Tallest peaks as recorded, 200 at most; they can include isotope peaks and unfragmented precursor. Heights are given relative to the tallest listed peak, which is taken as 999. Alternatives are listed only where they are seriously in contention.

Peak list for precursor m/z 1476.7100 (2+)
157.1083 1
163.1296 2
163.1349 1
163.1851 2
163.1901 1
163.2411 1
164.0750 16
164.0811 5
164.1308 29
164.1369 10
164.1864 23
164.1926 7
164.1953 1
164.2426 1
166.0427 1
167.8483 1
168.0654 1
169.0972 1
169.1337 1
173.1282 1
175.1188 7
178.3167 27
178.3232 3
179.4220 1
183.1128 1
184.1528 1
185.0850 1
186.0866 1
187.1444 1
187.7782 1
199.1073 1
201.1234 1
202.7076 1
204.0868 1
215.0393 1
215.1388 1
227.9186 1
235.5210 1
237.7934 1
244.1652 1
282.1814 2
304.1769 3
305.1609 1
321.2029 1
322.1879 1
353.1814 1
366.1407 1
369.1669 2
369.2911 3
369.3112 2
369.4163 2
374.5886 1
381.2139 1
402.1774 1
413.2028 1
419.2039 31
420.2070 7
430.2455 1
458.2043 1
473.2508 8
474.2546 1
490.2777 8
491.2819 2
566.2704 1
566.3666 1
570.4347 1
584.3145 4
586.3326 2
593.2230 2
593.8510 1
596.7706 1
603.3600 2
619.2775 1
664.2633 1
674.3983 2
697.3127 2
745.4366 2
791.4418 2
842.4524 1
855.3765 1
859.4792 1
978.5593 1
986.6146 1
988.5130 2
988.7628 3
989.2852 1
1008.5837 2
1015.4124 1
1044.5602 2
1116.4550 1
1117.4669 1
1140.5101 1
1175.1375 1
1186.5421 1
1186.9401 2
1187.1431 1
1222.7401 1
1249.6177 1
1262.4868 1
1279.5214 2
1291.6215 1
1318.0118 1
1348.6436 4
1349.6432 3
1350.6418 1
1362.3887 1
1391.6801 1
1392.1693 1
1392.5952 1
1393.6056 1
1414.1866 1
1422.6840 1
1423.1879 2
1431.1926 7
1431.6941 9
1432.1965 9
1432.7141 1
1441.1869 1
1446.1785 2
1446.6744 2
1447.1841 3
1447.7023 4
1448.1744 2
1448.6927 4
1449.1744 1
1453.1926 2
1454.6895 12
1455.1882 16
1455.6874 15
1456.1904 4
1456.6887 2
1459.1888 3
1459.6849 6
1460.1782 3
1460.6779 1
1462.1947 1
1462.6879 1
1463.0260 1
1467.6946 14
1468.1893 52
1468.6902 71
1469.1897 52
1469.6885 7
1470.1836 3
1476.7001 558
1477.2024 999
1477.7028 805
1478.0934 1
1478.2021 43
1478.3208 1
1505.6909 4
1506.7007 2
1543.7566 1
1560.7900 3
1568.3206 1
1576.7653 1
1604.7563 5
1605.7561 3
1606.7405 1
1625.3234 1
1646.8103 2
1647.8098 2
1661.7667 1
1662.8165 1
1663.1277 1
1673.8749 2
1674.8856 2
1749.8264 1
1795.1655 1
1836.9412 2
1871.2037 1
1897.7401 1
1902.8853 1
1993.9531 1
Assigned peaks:
y1	175.1188
y2	322.1879
y4	490.2777
y5	603.3600
y6	674.3983
y7	745.4366
y8	859.4792
y10	1044.5602
y12	1291.6215
y13	1348.6436
y15	1560.7900
y16	1673.8749
y17	1836.9412
b2	304.1769
b3	419.2039
b4	566.2704
b5	697.3127
b7	855.3765
b8	1015.4124
b9	1116.4550
b10	1279.5214
b11	1392.5952
b12	1505.6909
b13	1604.7563
b14	1661.7667
y1-H2O	157.1083
y2-NH3	305.1609
y4-NH3	473.2508
y5-NH3	586.3326
y8-NH3	842.4524
y15-NH3	1543.7566
b3-NH3	402.1774
b10-NH3	1262.4868
a12	1477.7028
a13	1576.7653
precursor-H2O++	1467.6946
precursor-NH3++	1468.1893
precursor++	1476.7001
int PA	169.0972
int GQ	186.0866
int ALP	282.1814
b3 M+1	420.2070
y4-NH3 M+1	474.2546
y4 M+1	491.2819
b9 M+1	1117.4669
y13 M+1	1349.6432
y13 M+2	1350.6418
b11 M+1	1393.6056
precursor-NH3++ M+1	1468.6902
precursor-NH3++ M+2	1469.1897
precursor-NH3++ M+3	1469.6885
precursor++ M+1	1477.2024
b12 M+1	1506.7007
b13 M+1	1605.7561
y16 M+1	1674.8856
Putative peptide: RFDFMGTC[+57.0215]TYLLVGSC[+57.0215]GQNAALPAFR
Posterior probability: 99%
Competing matches: none in contention
Modifications: carbamidomethylation on C8 and carbamidomethylation on C16
Elemental formula: C130H198N36O37S3
Intensity explained: 88%
Backbone bonds with an ion: 20 of 25
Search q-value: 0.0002
Protein: IgGFc-binding protein (FCGBP, Q9Y6R7)
Position in protein: 879-904
Neutral mass: 2951.405 Da
Residues whose order the peaks leave open: R1-F2, G6-T7, S15-C16, G17-Q18, P23-A24

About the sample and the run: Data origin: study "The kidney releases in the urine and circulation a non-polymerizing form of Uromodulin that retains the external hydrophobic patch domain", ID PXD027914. Taxonomy: Homo sapiens. Sample conditions: method: Orbitrap Fusion Lumos, trypsin digest, EThcD. The protein sample was treated with trypsin for digestion. Note that fragmentation was by HCD.